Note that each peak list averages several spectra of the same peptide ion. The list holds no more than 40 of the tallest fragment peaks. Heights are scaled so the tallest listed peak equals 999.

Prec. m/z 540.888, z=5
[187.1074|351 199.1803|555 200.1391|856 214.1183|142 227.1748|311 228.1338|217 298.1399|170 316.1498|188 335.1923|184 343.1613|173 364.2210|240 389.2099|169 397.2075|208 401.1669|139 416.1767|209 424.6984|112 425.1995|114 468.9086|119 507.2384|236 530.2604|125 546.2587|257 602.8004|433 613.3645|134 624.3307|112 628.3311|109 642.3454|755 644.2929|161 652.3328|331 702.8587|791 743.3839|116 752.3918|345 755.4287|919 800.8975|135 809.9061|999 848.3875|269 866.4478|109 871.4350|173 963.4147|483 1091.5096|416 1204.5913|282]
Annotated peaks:
a2 199.1803
b2 227.1748
DVT-H2O internal 298.1399
DVT internal 316.1498
y3 335.1923
DGDI internal 401.1669
KDGD internal 416.1767
y8^2+ 424.6984
y8^2+ 13C 425.1995
y13^3+ 468.9086
y5 507.2384
y10^2+ 546.2587
y11^2+ 602.8004
b6-H2O 624.3307
b6 642.3454
y6 644.2929
y12^2+ 652.3328
y13^2+ 702.8587
y14-H2O^2+ 743.3839
y14^2+ 752.3918
b7 755.4287
y15-H2O^2+ 800.8975
y15^2+ 809.9061
y8 848.3875
y16^2+ 866.4478
y9 963.4147
y10 1091.5096
y11 1204.5913
Candidate sequences:
* LLKDGDIVN(deam)IDVTVIKDGFHGDTSK | 99%
Mods: deamidation on N9
Chemical formula: C119H194N30O41
Calculated mass: 2699.4018 Da
Explained intensity: 76%
Organism: Escherichia coli

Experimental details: The sample derives from Escherichia coli. Fragmentation was done with HCD.